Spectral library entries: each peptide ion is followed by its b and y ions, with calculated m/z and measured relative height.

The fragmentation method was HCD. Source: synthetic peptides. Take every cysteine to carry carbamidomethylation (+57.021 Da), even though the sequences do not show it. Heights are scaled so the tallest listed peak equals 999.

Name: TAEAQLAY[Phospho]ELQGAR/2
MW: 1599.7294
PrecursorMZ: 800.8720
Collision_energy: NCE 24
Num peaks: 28
173.092 140 b2
175.119 100 y1
246.156 40 y2
302.135 200 b3
303.178 360 y3
373.172 190 b4
431.236 170 y4
501.230 260 b5
544.320 110 y5
550.760 30 y9^2+
614.314 310 b6
614.790 100 y10^2+
650.308 150 y11^2+
673.363 150 y6
685.352 120 b7
714.830 130 y12^2+
750.348 20 y13^2+
916.392 529 y7
928.381 100 b8
987.430 999 y8
1057.424 70 b9
1100.514 699 y9
1170.508 80 b10
1228.572 120 y10
1298.566 100 b11
1299.609 150 y11
1426.625 30 b13
1428.652 10 y12

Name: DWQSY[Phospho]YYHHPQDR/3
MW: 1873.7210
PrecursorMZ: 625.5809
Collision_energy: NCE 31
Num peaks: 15
175.119 280 y1
290.146 40 y2
302.114 340 b2
326.662 80 y5^2+
395.191 100 y6^2+
430.172 30 b3
476.723 100 y7^2+
515.257 849 y4
558.255 160 y8^2+
652.316 490 y5
679.769 170 y9^2+
723.285 999 y10^2+
787.315 110 y11^2+
789.375 220 y6
952.438 80 y7

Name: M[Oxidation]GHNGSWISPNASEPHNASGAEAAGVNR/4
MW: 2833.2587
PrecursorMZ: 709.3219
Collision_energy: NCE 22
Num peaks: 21
393.653 62 b7^2+
445.252 125 y4
450.195 125 b8^2+
493.711 250 b9^2+
516.289 62 y5
587.326 31 y6
616.958 999 y19^3+
634.777 62 b12^2+
645.968 406 y20^3+
675.829 94 y14^2+
749.987 62 b22^3+
773.666 94 b23^3+
783.866 94 y16^2+
786.299 125 b7
819.385 94 y17^2+
876.406 62 y18^2+
899.383 187 b8
924.933 780 y19^2+
968.449 437 y20^2+
986.415 250 b9
1124.477 31 b22^2+

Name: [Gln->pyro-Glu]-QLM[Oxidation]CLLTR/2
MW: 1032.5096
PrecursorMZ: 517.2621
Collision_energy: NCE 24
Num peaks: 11
175.119 330 y1
225.123 90 b2
276.167 949 y2
372.159 819 b3
389.251 909 y3
405.204 749 y6^2+
502.335 340 y4
532.189 370 b4
645.273 330 b5
662.365 999 y5
758.358 80 b6

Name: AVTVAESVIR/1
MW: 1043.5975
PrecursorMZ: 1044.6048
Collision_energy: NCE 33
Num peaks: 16
171.113 140 b2
175.119 939 y1
272.160 549 b3
288.203 160 y2
371.229 300 b4
387.271 110 y3
442.266 260 b5
474.303 999 y4
571.309 160 b6
603.346 70 y5
658.341 160 b7
674.383 70 y6
757.409 40 b8
773.452 80 y7
870.493 20 b9
874.499 40 y8

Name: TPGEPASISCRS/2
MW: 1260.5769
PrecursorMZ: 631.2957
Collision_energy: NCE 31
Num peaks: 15
199.108 130 b2
256.129 150 b3
385.172 460 b4
439.213 210 y8^2+
503.735 10 y9^2+
509.214 50 y4
553.262 20 b6
580.772 330 y11^2+
622.298 80 y5
709.330 100 y6
780.367 70 y7
877.420 999 y8
1006.462 50 y9
1063.484 180 y10
1160.536 10 y11

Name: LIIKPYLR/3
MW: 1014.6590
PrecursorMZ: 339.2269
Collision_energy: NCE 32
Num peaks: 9
175.119 190 y1
227.175 20 b2
274.663 60 y4^2+
288.203 60 y2
338.711 40 y5^2+
451.266 90 y3
548.319 999 y4
676.414 190 y5
789.498 50 y6

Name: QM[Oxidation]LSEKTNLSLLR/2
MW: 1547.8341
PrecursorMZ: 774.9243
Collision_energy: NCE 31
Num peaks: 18
175.119 428 y1
276.101 452 b2
288.203 131 y2
389.185 95 b3
401.287 107 y3
472.798 131 y8^2+
488.319 309 y4
537.319 59 y9^2+
580.835 190 y10^2+
601.403 131 y5
637.377 226 y11^2+
710.895 143 y12^2+
715.446 404 y6
816.494 999 y7
944.589 654 y8
1073.631 404 y9
1160.663 761 y10
1273.747 630 y11

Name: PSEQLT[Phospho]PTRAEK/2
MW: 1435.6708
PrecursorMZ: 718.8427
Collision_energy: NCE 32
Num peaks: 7
147.113 230 y1
185.092 320 b2
314.135 180 b3
347.193 130 y3
442.193 430 b4
555.277 180 b5
701.394 999 y6

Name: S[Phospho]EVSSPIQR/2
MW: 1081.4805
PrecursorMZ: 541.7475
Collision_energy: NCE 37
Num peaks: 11
175.119 140 y1
257.161 50 y4^2+
297.048 50 b2
303.178 50 y2
396.117 40 b3
416.262 40 y3
513.314 320 y4
600.346 240 y5
687.378 999 y6
786.447 190 y7
915.489 20 y8

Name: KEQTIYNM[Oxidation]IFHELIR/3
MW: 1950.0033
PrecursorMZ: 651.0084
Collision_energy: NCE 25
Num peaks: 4
667.389 500 y5
814.457 500 y6
847.440 500 y13^2+
911.961 999 y14^2+